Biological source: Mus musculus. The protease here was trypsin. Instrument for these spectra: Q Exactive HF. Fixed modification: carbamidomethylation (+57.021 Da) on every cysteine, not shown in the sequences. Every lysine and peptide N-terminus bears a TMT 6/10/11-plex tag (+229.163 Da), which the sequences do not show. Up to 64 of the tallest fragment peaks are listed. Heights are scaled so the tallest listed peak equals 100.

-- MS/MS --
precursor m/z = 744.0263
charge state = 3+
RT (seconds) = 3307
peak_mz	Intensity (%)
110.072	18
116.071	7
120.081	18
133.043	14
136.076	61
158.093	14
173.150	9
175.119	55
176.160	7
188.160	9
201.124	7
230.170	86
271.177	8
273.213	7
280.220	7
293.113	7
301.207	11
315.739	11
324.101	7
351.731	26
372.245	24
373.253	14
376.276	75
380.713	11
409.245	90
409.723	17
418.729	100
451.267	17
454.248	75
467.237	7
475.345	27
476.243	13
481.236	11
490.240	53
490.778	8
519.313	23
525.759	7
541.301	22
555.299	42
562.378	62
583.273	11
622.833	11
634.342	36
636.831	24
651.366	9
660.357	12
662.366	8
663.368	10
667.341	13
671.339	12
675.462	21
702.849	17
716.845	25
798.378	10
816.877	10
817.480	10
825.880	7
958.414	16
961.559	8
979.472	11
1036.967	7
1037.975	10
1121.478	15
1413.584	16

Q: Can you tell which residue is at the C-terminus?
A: R (arginine).

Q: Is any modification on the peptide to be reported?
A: No.

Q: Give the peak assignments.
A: b3++ = 409.245 | whole tag = 230.170 | imm Y = 136.076 | y1+ = 175.119 | b5++ = 555.299 | b2++ = 351.731 | b7++ = 716.845 | b6++ = 636.831 | y3+ = 451.267 | y10+ = 1413.584 | y7+ = 958.414 | y8+ = 1121.478 | imm C(cam) = 133.043 | y1-NH3+ = 158.093 | y5+ = 667.341 | b9-H2O++ = 816.877 | y6+ = 798.378 | b3+ = 817.480 | y2-NH3+ = 271.177 | b4++ = 490.778 | b9++ = 825.880

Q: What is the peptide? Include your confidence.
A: KDDYEYCMSEYLR [99%]

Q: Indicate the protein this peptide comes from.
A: Geranylgeranyl transferase type-2 subunit beta (Rabggtb, P53612), residues 42 to 54.

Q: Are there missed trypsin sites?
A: 1 skipped, after K1.

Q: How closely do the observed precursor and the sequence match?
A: The calculated m/z equals 744.0235; accordingly, the error equals +3.7 ppm.